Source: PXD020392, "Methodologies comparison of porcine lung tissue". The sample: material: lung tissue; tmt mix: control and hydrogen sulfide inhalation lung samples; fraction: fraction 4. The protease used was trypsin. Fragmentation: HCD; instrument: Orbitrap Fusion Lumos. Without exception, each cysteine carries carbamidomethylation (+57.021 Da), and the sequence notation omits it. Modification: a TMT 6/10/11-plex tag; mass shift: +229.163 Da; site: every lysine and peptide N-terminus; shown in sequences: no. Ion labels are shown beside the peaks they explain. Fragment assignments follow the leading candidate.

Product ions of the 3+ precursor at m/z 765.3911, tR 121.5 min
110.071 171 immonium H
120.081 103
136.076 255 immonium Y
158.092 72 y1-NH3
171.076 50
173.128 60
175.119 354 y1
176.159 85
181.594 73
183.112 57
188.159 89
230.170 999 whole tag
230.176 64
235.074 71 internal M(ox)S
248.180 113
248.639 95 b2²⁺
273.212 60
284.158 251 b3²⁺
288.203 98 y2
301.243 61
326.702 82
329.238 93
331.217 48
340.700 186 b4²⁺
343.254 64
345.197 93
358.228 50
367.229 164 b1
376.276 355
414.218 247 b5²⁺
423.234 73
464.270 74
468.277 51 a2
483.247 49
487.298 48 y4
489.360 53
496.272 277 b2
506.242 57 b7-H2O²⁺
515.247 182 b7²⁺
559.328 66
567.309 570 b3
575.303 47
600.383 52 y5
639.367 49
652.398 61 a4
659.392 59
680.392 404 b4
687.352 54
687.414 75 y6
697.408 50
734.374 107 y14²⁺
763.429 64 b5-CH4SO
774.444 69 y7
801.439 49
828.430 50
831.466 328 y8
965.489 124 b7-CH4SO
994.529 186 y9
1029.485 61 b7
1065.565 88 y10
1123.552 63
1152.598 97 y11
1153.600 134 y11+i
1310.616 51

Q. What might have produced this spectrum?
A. {"HEALM(ox)SDLSAYGSSIQALR": "99%"}